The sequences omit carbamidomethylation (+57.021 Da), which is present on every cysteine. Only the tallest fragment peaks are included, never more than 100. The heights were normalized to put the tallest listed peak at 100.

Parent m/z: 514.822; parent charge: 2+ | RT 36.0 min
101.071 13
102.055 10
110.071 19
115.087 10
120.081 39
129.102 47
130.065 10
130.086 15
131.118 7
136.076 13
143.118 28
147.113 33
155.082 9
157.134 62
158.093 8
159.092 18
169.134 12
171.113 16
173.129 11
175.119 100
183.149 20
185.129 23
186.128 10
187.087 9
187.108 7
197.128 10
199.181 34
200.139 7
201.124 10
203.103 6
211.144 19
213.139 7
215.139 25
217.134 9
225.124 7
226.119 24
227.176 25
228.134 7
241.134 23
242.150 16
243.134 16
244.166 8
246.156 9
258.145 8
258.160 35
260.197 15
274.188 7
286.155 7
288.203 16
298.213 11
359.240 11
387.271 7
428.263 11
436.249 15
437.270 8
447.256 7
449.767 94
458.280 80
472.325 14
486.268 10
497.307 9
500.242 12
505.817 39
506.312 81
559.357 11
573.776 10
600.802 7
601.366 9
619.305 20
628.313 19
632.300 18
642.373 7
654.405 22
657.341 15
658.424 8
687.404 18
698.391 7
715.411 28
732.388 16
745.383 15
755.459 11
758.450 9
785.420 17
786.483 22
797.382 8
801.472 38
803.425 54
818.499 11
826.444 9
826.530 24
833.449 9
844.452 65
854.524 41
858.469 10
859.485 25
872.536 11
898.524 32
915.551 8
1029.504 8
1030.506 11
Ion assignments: 175.119 (y1), 274.188 (y2), 387.271 (y3), 818.499 (y6), 915.551 (y7), 458.280 (y7++), 211.144 (b2), 486.268 (b4), 642.373 (b5), 755.459 (b6), 854.524 (b7), 158.093 (y1-NH3), 654.405 (y5-NH3), 801.472 (y6-NH3), 898.524 (y7-NH3), 449.767 (y7-NH3++), 183.149 (a2), 826.530 (a7), 505.817 (prec-H2O++), 506.312 (prec-NH3++), 101.071 (immonium Q), 120.081 (immonium F)
Call: LPFQRLVR
Confidence: 0.99
Modified residues: none
Elemental formula: C48H81N15O10
Theoretical neutral mass: 1027.6291 Da
Intensity explained: 36%
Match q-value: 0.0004
Measured neutral mass: 1027.629 Da

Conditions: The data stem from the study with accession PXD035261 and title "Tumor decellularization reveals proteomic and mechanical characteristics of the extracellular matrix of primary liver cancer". Source species: Homo sapiens. Protein cleavage by trypsin. The instrument was Orbitrap Fusion Lumos, and the fragmentation method was HCD.